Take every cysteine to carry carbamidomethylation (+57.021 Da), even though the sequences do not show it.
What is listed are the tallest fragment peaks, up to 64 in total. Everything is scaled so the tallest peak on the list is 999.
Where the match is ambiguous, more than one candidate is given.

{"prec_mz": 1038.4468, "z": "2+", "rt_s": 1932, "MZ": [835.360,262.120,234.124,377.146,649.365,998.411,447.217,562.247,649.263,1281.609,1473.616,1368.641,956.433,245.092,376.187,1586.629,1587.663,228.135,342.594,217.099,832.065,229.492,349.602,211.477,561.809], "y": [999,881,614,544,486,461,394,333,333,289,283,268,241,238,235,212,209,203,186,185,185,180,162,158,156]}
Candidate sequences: {"NFDLNSCNLYWSDADNK": "99%"}
PTMs: only the fixed ones
Molecular formula: C89H126N24O32S
Error: +4.8 ppm
Share of listed intensity explained: 61%
Bond coverage: 8 of 16
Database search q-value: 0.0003
Residues the ladder does not order: N1-F2, N5-L9, W11-S12, D15-K17
Fragment ions:
y7: 835.360
b2: 262.120
a2: 234.124
b3: 377.146
y8: 998.411
y4: 447.217
y5: 562.247
b2-NH3: 245.092
y3: 376.187
y13: 1586.629
int(LN): 228.135

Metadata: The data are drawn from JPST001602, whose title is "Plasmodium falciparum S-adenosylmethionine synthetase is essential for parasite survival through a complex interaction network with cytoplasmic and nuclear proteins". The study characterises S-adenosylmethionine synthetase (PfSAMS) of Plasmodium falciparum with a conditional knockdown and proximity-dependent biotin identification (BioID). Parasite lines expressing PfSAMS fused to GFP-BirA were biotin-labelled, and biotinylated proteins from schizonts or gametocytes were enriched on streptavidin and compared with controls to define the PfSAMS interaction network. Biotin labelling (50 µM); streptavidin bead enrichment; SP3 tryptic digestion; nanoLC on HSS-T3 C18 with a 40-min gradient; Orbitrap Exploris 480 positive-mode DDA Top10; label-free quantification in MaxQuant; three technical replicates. Sample conditions: organism: Plasmodium falciparum; strain: NF54; extract: streptavidin pull-down of biotinylated proteins; method: nanoLC-MS/MS Orbitrap Exploris 480 DDA positive mode. The digestion used trypsin. Note that fragmentation was by HCD.